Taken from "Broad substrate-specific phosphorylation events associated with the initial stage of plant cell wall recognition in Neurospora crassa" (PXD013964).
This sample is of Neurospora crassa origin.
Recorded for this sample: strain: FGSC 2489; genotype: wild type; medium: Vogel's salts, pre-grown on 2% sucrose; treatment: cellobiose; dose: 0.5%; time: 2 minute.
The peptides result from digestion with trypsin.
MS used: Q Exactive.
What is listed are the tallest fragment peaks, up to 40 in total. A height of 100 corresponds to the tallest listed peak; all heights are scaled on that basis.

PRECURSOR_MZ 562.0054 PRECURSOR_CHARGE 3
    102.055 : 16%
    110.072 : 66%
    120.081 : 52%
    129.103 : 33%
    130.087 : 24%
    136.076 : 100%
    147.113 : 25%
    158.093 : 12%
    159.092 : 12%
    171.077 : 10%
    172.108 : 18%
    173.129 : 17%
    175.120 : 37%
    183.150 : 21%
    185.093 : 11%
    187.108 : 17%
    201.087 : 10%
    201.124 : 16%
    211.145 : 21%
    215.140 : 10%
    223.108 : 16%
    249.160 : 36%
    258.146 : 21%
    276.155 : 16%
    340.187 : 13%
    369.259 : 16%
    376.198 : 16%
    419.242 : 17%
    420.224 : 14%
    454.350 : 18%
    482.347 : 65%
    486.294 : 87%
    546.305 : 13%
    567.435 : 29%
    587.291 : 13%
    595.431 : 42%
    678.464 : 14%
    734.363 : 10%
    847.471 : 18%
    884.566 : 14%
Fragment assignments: 147.113 (y1) | 276.155 (y2) | 486.294 (y4) | 369.259 (b3) | 482.347 (b4) | 595.431 (b5) | 129.103 (y1-H2O) | 130.087 (y1-NH3) | 258.146 (y2-H2O) | 678.464 (b6-H2O) | 454.350 (a4) | 567.435 (a5) | 340.187 (PLE internal) | 102.055 (imm. E)
Best hit: RLVLITSGGTTVPLEK (highly likely)
Mods: none | Chemical formula: C75H134N20O23 | Monoisotopic mass: 1682.9931 Da | Mass error: +0.8 ppm | Share of listed intensity explained: 41% | Backbone bonds with an ion: 6 of 15 | Species: Neurospora crassa | Order not shown by the fragments: R1-V3, T6-V12, P13-L14